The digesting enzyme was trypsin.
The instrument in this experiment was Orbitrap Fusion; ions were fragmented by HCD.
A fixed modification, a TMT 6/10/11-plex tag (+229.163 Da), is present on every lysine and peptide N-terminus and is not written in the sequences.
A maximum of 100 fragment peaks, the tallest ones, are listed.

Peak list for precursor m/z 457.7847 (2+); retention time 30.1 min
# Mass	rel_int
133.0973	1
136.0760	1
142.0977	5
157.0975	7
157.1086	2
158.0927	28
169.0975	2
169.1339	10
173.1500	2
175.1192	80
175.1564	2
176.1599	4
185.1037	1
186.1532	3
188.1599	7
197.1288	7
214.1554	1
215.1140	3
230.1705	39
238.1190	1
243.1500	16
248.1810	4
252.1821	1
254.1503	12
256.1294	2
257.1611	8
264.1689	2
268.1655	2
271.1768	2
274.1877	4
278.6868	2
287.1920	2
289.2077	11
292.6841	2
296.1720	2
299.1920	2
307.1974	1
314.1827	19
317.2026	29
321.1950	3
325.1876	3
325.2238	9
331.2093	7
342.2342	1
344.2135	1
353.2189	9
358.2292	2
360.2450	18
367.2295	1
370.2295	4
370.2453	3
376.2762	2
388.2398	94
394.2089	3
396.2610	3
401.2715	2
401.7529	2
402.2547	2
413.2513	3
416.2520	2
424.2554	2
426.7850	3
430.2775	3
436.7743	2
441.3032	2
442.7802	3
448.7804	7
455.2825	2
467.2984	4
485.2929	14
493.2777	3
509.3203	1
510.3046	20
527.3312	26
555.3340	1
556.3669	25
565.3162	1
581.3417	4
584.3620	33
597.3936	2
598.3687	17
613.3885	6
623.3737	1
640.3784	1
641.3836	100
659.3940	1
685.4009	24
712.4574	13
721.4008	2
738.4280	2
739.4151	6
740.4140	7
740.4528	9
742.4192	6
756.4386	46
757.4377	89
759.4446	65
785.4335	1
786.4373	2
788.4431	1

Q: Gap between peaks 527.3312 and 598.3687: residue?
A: The separation is 71.0375, consistent with alanine (A) at residue mass 71.0371.

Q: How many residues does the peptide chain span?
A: Residues: 7.

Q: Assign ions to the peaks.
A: 157.0975 [internal VG], 157.1086 [y1-H2O], 158.0927 [y1-NH3], 169.0975 [internal AP], 169.1339 [internal PV-CO], 175.1192 [y1], 197.1288 [internal PV], 230.1705 [whole tag], 254.1503 [internal PVG], 257.1611 [y2-NH3], 264.1689 [y5(2+)], 268.1655 [internal APV], 274.1877 [y2], 289.2077 [a1], 314.1827 [y3-NH3], 317.2026 [b1], 325.1876 [internal APVG], 331.2093 [y3], 353.2189 [internal PVGV], 360.2450 [a2], 370.2295 [b2-H2O], 388.2398 [b2], 413.2513 [y4-NH3], 430.2775 [y4], 448.7804 [prec-H2O(2+)], 485.2929 [b3], 510.3046 [y5-NH3], 527.3312 [y5], 556.3669 [a4], 581.3417 [y6-NH3], 584.3620 [b4], 598.3687 [y6], 613.3885 [a5], 623.3737 [b5-H2O], 641.3836 [b5], 712.4574 [a6], 740.4528 [b6]

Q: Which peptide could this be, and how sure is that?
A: SAPVGVR
Assignment confidence: near certain, 99%
Other candidates: none found

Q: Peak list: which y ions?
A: y1, y2, y3, y4, y5 and y6.

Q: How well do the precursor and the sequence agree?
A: Expected m/z 457.7847; deviation 0.0 ppm.

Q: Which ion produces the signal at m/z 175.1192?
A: The ion observed at m/z 175.1192 is y1. It represents the last residue (R), charge 1+.